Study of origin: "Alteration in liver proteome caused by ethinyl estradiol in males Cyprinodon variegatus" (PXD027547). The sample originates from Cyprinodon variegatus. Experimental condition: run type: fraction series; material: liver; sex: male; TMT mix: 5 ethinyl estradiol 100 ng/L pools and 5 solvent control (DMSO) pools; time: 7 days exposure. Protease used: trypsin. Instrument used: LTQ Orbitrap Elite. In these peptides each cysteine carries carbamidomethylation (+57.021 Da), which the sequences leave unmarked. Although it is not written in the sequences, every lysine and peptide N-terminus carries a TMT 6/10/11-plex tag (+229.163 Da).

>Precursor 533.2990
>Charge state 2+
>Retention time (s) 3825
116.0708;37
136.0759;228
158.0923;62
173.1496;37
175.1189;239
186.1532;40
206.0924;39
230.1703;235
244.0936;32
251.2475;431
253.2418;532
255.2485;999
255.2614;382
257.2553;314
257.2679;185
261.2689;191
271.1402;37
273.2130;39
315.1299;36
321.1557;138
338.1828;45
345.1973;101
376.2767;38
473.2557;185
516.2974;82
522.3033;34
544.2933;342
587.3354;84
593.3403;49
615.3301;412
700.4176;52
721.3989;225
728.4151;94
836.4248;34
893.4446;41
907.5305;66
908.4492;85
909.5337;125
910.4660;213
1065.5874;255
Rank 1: DQAALYR, 99%
PTMs: only the fixed ones
Molecular formula: C44[13C]4H77N12[15N]O14
Calculated monoisotopic mass: 1064.5817 Da
Bond coverage: 6 of 6
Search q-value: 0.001
Protein match: Peroxisomal multifunctional enzyme type 2 (A0A3Q2GPE7)
Protein's organism: Cyprinodon variegatus
Observed mass: 1064.583 Da
Identified fragments: 175.12 y1, 338.18 y2, 522.30 y4, 593.34 y5, 721.40 y6, 345.20 b1, 473.26 b2, 544.29 b3, 615.33 b4, 728.42 b5, 158.09 y1-NH3, 321.16 y2-NH3, 516.30 a3, 587.34 a4, 700.42 a5, 1065.59 p, 271.14 int. QAA, 136.08 imm. Y, 230.17 intact tag